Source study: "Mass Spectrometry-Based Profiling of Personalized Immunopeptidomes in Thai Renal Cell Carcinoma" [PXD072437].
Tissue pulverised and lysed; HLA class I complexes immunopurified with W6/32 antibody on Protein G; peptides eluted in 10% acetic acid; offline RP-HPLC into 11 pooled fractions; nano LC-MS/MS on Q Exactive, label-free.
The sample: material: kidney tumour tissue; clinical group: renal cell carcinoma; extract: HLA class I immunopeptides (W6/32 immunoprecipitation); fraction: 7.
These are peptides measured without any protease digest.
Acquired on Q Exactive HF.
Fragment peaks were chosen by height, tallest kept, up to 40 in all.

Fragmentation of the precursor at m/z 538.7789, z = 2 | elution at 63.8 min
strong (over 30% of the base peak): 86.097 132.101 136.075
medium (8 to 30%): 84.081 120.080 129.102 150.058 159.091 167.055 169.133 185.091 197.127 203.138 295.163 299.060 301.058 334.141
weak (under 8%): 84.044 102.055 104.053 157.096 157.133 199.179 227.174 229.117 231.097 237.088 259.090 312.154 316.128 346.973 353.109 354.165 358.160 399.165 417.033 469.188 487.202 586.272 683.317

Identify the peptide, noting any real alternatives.
EELDVPVYL
Match probability: 99%

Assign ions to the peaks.
84.044 immonium E-H2O | 86.097 immonium L/I | 102.055 a1 | 132.101 y1 | 136.075 immonium Y | 169.133 int. VP-CO | 197.127 int. VP | 229.117 int. LD | 231.097 a2 | 259.090 b2 | 295.163 y2 | 312.154 int. DVP | 354.165 b3-H2O | 358.160 int. ELD | 469.188 b4-H2O | 487.202 b4 | 586.272 b5 | 683.317 b6

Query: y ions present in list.
y1 and y2.

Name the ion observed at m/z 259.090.
m/z 259.090 = b2; the first 2 residues (EE), charge 1+.